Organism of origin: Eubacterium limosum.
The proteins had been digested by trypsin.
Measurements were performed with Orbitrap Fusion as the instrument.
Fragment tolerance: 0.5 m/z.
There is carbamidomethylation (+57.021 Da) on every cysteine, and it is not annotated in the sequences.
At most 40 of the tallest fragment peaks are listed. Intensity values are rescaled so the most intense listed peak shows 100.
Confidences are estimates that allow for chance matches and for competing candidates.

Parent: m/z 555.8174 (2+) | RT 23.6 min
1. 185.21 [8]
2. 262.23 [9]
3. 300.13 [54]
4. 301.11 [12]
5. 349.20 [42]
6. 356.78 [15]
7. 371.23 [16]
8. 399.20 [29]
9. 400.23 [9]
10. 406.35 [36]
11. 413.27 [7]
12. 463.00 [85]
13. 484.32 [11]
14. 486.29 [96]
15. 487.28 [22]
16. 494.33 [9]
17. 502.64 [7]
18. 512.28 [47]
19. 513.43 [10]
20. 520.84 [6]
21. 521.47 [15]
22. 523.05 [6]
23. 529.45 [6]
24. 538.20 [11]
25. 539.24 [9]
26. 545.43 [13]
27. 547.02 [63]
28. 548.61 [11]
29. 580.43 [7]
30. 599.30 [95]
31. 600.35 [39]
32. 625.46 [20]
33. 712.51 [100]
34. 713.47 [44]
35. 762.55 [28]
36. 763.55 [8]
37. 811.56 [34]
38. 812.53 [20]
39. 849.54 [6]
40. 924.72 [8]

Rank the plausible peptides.
GEIVILHSSR 0.99

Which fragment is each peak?
y2+ 262.23
b3+ 300.13
y3+ 349.20
y6++ 356.78
a4+ 371.23
b4+ 399.20
b4+ iso1 400.23
y7++ 406.35
y8++ 463.00
a5+ 484.32
y4+ 486.29
y4+ iso1 487.28
b5-H2O+ 494.33
b5+ 512.28
b5+ iso1 513.43
precursor-H2O++ 547.02
y5+ 599.30
y5+ iso1 600.35
b6+ 625.46
y6+ 712.51
y6+ iso1 713.47
b7+ 762.55
b7+ iso1 763.55
y7+ 811.56
y7+ iso1 812.53
b8+ 849.54
y8+ 924.72

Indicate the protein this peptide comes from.
Phosphomethylpyrimidine synthase (B2M23_05590, A0AAC9QT29), residues 37 to 46; it is shared, with other genes numbering 2.

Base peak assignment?
Peak m/z 712.51 -> y6+: the last 6 residues (ILHSSR), charge 1+.